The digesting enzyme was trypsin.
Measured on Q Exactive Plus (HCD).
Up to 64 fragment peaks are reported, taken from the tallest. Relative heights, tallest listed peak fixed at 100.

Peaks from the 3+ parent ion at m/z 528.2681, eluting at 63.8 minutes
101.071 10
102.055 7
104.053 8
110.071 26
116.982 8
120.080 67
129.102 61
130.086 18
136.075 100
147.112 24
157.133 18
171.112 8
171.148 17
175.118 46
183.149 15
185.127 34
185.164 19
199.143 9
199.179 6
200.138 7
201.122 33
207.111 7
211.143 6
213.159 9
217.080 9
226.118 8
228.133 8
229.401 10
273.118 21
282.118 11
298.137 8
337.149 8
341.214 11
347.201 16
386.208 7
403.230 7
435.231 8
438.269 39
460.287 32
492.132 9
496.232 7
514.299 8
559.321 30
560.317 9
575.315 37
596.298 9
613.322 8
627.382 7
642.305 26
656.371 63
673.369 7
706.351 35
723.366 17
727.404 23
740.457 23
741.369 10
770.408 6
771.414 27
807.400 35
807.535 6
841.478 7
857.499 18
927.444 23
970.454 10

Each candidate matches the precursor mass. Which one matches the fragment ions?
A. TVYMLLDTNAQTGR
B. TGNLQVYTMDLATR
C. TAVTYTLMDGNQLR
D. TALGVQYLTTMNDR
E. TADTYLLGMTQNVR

(B)

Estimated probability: 99%
Peaks accounted for: 175.118 = y1+, 347.201 = y3+, 460.287 = y4+, 575.315 = y5+, 706.351 = y6+, 807.400 = y7+, 970.454 = y8+, 741.369 = y13++, 273.118 = b3+, 386.208 = b4+, 613.322 = b6+, 596.298 = b6-NH3+, 341.214 = internal-LQV, 101.071 = imm(Q), 104.053 = imm(M), 136.075 = imm(Y)